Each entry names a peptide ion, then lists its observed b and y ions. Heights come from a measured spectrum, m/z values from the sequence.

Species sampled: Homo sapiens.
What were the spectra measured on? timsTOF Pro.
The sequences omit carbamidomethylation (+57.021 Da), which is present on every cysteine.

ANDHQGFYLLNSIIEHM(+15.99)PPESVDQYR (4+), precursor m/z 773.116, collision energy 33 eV
385.6645 47 b(7)^2+, 466.2408 42 y(3), 523.7382 46 b(9)^2+
545.7618 54 y(9)^2+, 566.2318 16 b(5), 581.2678 43 y(4)
623.2532 34 b(6), 680.3362 33 y(5), 680.8177 34 b(12)^2+
687.8090 23 y(11)^2+, 752.3303 42 y(12)^2+, 767.3682 21 y(6)
770.3217 36 b(7), 808.8723 41 y(13)^2+, 865.4144 57 y(14)^2+
896.4108 38 y(7), 908.9304 24 y(15)^2+, 933.3849 100 b(8)
965.9518 36 y(16)^2+, 993.4636 32 y(8), 1000.4702 41 b(17)^2+
1022.4938 24 y(17)^2+, 1046.4690 62 b(9), 1090.5164 31 y(9)
1159.5531 43 b(10), 1160.5675 21 y(19)^2+, 1360.6281 30 b(12)

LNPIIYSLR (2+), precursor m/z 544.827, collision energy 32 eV
288.2030 29 y(2), 325.1870 13 b(3), 438.2711 30 b(4)
538.2984 95 y(4), 651.3824 100 y(5), 714.4185 14 b(6)
764.4665 49 y(6), 801.4505 20 b(7), 914.5346 4 b(8)
975.5622 22 y(8)

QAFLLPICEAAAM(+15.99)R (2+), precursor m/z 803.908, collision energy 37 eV
200.1030 40 b(2), 347.1714 39 b(3), 393.1915 24 y(3)
460.2554 27 b(4), 464.2286 32 y(4), 535.2657 33 y(5)
573.3395 100 b(5), 664.3083 24 y(6), 670.3923 19 b(6)
783.4763 29 b(7), 824.3389 14 y(7), 937.4230 22 y(8)
1034.4757 47 y(9), 1147.5598 22 y(10), 1260.6439 11 y(11)
1407.7123 6 y(12)

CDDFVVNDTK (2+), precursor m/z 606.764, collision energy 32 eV
276.0649 41 b(2), 363.1874 60 y(3), 391.0918 70 b(3)
477.2303 60 y(4), 538.1602 73 b(4), 576.2988 100 y(5)
637.2286 11 b(5), 675.3672 73 y(6), 822.4356 56 y(7)
937.4625 24 y(8)

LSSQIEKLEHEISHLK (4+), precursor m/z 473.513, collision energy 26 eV
260.1969 35 y(2), 397.2558 26 y(3), 416.2140 25 b(4)
432.2403 26 y(7)^2+, 484.2878 17 y(4), 496.7616 34 y(8)^2+
529.2980 34 b(5), 553.3036 5 y(9)^2+, 597.3719 21 y(5)
617.3511 28 y(10)^2+, 647.8355 44 b(11)^2+, 681.8724 32 y(11)^2+
726.4145 48 y(6), 738.4145 100 y(12)^2+, 786.4356 19 b(7)
802.4437 28 y(13)^2+, 816.4230 20 b(14)^2+, 845.9598 20 y(14)^2+
863.4734 39 y(7), 992.5160 18 y(8), 1105.6000 15 y(9)

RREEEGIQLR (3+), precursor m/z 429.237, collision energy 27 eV
208.6344 22 y(3)^2+, 221.6297 37 b(3)^2+, 286.1510 27 b(4)^2+
288.2030 16 y(2), 350.6723 39 b(5)^2+, 379.1830 63 b(6)^2+
416.2616 100 y(3), 422.7298 17 y(7)^2+, 435.7250 33 b(7)^2+
442.2521 19 b(3), 499.7543 77 b(8)^2+, 529.3456 18 y(4)
556.2964 29 b(9)^2+, 565.3016 25 y(9)^2+, 571.2947 8 b(4)
586.3671 83 y(5), 700.3373 10 b(5), 715.4097 27 y(6)
757.3588 13 b(6), 844.4523 13 y(7), 870.4428 24 b(7)
973.4949 9 y(8), 998.5014 19 b(8)

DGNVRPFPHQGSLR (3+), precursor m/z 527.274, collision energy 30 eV
287.0986 17 b(3), 288.2030 17 y(2), 386.1670 14 b(4)
393.6983 20 b(7)^2+, 397.7170 22 y(7)^2+, 432.2565 28 y(4)
442.2247 15 b(8)^2+, 510.7541 24 b(9)^2+, 519.7776 39 y(9)^2+
542.2681 15 b(5), 560.3151 100 y(5), 597.8282 12 y(10)^2+
603.2941 14 b(11)^2+, 639.3209 3 b(6), 697.3740 40 y(6)
703.3522 7 b(13)^2+, 704.3839 16 y(12)^2+, 786.3893 28 b(7)
794.4268 27 y(7), 883.4421 16 b(8), 1020.5010 3 b(9)